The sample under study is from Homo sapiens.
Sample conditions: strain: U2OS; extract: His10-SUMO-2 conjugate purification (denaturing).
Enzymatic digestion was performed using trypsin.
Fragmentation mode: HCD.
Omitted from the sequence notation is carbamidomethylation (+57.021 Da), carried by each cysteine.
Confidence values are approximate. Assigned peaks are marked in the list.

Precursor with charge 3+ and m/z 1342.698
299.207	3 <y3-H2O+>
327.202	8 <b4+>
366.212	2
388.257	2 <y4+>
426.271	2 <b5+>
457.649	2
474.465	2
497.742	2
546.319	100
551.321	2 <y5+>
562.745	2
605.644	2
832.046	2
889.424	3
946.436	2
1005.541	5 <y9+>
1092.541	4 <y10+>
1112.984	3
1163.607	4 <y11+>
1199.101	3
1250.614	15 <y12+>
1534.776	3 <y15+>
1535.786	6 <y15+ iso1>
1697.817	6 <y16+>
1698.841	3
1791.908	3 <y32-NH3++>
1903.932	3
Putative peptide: AVGVVPQDAVLFHNTIYYNLLYGNISASPEEVYAVAK with an M+1 precursor [90%]
Modified residues: none | Molecular formula: C187H282N44O55 | Monoisotopic mass: 4024.0622 Da | Bonds covered: 10 of 36 | From protein: Iron-sulfur clusters transporter ABCB7, mitochondrial (ABCB7, O75027) | Position in protein: 547-583 | Protein's organism: Homo sapiens | Residues whose order the peaks leave open: A1-V4, P6-L21, G23-I25, P29-V32, A34-K37